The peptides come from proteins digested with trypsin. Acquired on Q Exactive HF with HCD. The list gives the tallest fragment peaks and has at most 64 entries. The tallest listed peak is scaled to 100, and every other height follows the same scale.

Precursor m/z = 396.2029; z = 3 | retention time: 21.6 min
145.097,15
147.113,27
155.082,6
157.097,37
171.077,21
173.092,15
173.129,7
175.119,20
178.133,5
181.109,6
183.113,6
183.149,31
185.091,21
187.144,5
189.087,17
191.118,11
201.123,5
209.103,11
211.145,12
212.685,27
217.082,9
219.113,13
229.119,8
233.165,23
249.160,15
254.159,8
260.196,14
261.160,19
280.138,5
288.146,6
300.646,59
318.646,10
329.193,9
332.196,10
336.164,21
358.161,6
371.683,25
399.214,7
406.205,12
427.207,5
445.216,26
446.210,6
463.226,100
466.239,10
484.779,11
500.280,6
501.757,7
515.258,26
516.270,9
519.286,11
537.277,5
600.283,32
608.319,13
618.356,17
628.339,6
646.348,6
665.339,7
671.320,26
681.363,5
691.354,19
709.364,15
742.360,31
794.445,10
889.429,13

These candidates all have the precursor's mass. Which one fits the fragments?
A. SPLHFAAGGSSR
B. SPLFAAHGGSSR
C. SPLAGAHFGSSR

Answer: B
The b and y ion matches total 7 for A, 13 for B and 7 for C.

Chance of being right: 0.99
Assigned peaks: 175.12 -> y1 +R, 406.21 -> y4 +GSS, 463.23 -> y5 +G, 600.28 -> y6 +H, 300.65 -> y6^2, 671.32 -> y7 +A, 336.16 -> y7^2, 742.36 -> y8 +A, 371.68 -> y8^2, 889.43 -> y9 +F, 445.22 -> y9^2, 501.76 -> y10^2 +L, 185.09 -> b2 +SP, 157.10 -> a2, 181.11 -> internal AH-28, 183.15 -> internal PL-28, 191.12 -> internal FA-28, 209.10 -> internal AH, 211.15 -> internal PL, 219.11 -> internal FA, 233.17 -> internal LF-28, 261.16 -> internal LF, 280.14 -> internal AAH, 332.20 -> internal LFA, 427.21 -> internal FAAH